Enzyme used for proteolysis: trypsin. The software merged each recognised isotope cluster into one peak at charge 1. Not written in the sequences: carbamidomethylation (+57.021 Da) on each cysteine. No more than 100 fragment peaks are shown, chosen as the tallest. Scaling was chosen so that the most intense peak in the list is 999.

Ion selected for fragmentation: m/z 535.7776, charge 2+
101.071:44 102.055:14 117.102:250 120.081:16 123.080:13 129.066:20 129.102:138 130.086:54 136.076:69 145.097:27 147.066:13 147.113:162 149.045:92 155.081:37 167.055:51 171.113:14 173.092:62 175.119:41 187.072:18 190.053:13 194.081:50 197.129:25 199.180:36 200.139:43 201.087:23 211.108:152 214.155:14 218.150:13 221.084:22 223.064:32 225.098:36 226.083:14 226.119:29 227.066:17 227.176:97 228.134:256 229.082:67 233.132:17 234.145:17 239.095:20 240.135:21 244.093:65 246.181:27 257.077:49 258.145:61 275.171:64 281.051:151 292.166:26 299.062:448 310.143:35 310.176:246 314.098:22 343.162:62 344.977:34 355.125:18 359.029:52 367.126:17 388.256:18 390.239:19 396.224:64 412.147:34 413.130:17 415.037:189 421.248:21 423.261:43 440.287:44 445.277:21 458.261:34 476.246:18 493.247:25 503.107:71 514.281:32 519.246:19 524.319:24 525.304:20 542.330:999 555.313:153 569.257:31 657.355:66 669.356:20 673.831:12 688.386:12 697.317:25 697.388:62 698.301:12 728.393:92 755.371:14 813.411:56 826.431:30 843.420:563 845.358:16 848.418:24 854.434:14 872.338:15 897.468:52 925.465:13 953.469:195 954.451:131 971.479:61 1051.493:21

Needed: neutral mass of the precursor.
Applying (m/z − 1.00728) × 2 yields 1069.541 Da.

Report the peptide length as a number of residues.
Length: 10 residues.

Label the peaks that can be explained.
immonium Q 101.071; y1-H2O 129.102; y1-NH3 130.086; y1 147.113; PG internal 155.081; GL internal 171.113; DA internal 187.072; a2 200.139; b2-NH3 211.108; b2 228.134; QD internal 244.093; y2-NH3 258.145; y2 275.171; b3 343.162; y3 388.256; PGLQ internal 396.224; y4 445.277; y5-NH3 525.304; y5 542.330; y6 657.355; y7 728.393; y8 843.420; y9-H2O 953.469; y9-NH3 954.451; y9 971.479

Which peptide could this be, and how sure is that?
VQDADPGLQK (almost certain)

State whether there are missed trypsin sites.
Zero missed sites.

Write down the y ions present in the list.
y1, y2, y3, y4, y5, y6, y7, y8 and y9.

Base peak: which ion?
m/z 542.330 is y5: the last 5 residues (PGLQK), charge 1+.